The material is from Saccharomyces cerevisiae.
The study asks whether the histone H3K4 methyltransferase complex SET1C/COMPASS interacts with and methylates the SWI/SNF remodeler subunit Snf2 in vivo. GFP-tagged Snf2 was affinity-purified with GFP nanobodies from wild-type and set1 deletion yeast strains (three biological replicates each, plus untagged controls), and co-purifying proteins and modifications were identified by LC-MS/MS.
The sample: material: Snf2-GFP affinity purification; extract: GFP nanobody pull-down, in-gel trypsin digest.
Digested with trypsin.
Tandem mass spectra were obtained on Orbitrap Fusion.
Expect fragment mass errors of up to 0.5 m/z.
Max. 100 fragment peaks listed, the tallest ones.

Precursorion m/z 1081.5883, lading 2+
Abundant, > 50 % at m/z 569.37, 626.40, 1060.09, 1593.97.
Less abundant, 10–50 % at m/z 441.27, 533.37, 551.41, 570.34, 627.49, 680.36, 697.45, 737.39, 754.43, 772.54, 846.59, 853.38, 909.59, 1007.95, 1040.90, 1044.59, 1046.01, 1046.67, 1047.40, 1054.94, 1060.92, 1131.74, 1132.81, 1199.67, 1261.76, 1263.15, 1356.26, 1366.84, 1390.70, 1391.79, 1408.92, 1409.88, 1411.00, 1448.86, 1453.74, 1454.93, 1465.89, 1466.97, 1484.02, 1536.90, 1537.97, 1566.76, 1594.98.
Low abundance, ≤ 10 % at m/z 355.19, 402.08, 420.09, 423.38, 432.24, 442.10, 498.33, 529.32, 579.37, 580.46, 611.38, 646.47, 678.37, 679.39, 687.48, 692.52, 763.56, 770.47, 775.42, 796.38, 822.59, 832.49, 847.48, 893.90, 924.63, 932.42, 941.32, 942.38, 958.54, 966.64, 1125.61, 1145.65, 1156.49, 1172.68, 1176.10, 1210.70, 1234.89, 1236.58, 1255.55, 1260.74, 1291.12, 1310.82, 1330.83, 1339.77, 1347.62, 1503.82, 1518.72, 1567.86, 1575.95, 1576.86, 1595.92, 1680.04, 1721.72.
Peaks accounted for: 569.37 is y5 | 697.45 is y6 +Q | 796.38 is y7 +V | 909.59 is y8 +L | 1210.70 is y10 +DE(cam) | 1453.74 is y12 +DQ | 1566.76 is y13 +L | 1680.04 is y14 +I | 355.19 is b3 +QIL | 1366.84 is b11 | 1465.89 is b12 +V | 1593.97 is b13 +Q | 551.41 is y5-H2O | 679.39 is y6-H2O | 680.36 is y6-NH3 | 579.37 is b5-NH3 | 692.52 is b6-NH3 | 1236.58 is b10-NH3 | 1448.86 is b12-NH3 | 1575.95 is b13-H2O | 924.63 is a8 | 570.34 is y5 13C | 1454.93 is y12 13C | 1466.97 is b12 13C | 1567.86 is y13 13C | 1594.98 is b13 13C
ID: QILQILDQDE(cam)LVQPPLDK
Probability: 0.35
Runners-up: QILQILDQD(cam)ELVQPPLDK (0.35)